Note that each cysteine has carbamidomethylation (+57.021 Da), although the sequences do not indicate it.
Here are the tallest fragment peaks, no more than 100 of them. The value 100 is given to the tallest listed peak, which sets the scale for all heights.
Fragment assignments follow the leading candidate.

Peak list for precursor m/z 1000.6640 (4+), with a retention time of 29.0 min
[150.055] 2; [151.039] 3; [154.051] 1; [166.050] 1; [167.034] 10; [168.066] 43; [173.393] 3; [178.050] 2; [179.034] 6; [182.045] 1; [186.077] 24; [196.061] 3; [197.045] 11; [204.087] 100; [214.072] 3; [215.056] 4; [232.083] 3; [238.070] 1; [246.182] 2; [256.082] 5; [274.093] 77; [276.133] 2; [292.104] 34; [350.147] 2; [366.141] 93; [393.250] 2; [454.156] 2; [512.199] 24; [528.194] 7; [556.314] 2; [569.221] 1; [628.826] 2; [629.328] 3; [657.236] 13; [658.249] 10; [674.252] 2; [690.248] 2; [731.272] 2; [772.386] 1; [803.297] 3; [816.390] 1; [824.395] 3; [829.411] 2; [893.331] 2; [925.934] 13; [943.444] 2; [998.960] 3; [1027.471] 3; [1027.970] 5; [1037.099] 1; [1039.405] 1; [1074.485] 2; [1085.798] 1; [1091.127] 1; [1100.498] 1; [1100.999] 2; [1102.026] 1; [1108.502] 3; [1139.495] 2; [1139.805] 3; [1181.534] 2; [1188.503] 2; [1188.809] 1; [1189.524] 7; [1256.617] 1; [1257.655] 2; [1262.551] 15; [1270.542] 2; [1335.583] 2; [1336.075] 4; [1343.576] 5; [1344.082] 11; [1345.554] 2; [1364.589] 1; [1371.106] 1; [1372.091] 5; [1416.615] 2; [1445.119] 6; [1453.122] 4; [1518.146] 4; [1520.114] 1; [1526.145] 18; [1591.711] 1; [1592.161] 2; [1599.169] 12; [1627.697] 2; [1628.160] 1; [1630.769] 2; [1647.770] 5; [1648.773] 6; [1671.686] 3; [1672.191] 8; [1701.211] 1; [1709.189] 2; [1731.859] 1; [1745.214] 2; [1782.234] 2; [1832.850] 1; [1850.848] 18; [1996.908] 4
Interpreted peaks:
y2 +VK 246.18
y3 +F 393.25
y4 +Y 556.31
y6 +SE 772.39
y7 +G 829.41
y8 +N 943.44
y9 +M 1074.49
HexNAc-2H2O oxonium 168.07
HexNAc-H2O oxonium 186.08
HexNAc oxonium 204.09
NeuAc-H2O oxonium 274.09
NeuAc oxonium 292.10
HexHexNAc oxonium 366.14
HexHexNAcFuc oxonium 512.20
Hex2HexNAc oxonium 528.19
HexHexNAcNeuAc oxonium 657.24
Y0++ 824.40
Y1++ 925.93
Y1+Fuc++ 998.96
Y2++ 1027.47
Y2+Fuc++ 1100.50
Y3++ 1108.50
Y4++ 1189.52
Y5++ 1270.54
Y0 1647.77
Y1 1850.85
Y1+Fuc 1996.91
FQ internal 276.13
Y2++ isotope 1027.97
Y2+Fuc++ isotope 1101.00
Y0 isotope 1648.77
Proposed peptides:
- LAFQNMN(HexNAc4Hex5Fuc1NeuAc2)GSEYFVK picked at isotope +1 - highly likely, 90%
Chemical formula: C165H256N24O87S | Theoretical neutral mass: 3997.6066 Da | Bond coverage: 7 of 13 | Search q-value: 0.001 | From protein: Mesothelin (MSLN, Q13421) | Species: Homo sapiens | Residues whose order the peaks leave open: L1-N5, S9-E10, V13-K14

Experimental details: The sample was obtained from Homo sapiens. Recorded for this sample: extract: anti-MSLN affinity-purified shed MSLN, trypsin digest; fraction: fraction 2. Protease: trypsin. What were the spectra measured on? Orbitrap Fusion.